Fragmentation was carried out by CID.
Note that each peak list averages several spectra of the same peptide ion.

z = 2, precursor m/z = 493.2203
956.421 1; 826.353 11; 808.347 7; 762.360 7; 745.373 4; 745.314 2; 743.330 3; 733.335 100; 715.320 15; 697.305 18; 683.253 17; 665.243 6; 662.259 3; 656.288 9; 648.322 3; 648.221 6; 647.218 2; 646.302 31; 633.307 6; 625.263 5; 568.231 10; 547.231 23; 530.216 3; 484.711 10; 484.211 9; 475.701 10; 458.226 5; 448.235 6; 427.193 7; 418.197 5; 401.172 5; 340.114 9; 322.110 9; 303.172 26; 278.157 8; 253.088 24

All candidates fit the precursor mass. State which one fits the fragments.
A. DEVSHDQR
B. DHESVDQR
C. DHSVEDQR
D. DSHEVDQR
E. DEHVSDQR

Option C.

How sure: 99%
Assignments: {"253.09": "b2", "303.17": "y2", "322.11": "b3-H2O", "340.11": "b3", "401.17": "y3-NH3", "418.20": "y3", "484.21": "prec-H2O^2", "484.71": "prec-H2O^2 13C", "530.22": "y4-NH3", "547.23": "y4", "568.23": "b5", "646.30": "y5", "665.24": "b6-H2O", "683.25": "b6", "715.32": "y6-H2O", "733.34": "y6"}